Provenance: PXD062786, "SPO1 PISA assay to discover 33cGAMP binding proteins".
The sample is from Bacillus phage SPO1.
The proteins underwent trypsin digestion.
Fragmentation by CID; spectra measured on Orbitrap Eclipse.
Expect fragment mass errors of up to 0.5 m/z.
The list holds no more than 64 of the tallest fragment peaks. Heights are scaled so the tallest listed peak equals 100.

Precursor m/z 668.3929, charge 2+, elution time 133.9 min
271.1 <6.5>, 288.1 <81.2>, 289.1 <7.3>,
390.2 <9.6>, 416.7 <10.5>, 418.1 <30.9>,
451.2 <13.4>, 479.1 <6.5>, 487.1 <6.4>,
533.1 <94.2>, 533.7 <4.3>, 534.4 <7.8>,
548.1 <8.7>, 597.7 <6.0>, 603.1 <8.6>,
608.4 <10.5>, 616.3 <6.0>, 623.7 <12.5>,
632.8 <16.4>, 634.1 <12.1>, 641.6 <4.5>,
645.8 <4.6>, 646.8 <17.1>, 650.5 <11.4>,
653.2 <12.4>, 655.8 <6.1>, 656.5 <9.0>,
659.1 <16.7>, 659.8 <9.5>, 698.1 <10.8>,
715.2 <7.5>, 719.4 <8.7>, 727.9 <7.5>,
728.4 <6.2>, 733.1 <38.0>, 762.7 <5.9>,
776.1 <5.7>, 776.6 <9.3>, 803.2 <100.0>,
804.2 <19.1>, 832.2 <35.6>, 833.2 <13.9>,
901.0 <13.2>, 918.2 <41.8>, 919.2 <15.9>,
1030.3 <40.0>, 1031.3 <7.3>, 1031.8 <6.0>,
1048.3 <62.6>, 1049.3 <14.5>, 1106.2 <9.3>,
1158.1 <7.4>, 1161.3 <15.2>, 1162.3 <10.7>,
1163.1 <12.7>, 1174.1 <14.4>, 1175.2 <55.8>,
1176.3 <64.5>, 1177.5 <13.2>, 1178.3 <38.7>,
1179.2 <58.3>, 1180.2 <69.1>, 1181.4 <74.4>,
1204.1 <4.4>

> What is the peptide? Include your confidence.
(tmtpro)-IDTVVSELR
How sure: confident, 99%

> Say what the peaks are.
288.1 = y2, 603.1 = y5, 803.2 = y7, 918.2 = y8, 418.1 = b1, 533.1 = b2, 634.1 = b3, 733.1 = b4, 832.2 = b5, 1048.3 = b7, 1161.3 = b8, 487.1 = y4-NH3, 715.2 = b4-H2O, 1030.3 = b7-H2O, 659.1 = precursor-H2O++, 804.2 = y7 isotope, 833.2 = b5 isotope, 1049.3 = b7 isotope, 1162.3 = b8 isotope

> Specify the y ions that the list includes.
y2, y5, y7 and y8.

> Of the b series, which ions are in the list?
b1, b2, b3, b4, b5, b7 and b8.

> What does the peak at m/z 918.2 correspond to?
The identity of the m/z 918.2 peak is y8: the last 8 residues (DTVVSELR), charge 1+.

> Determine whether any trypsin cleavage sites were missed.
The peptide contains none.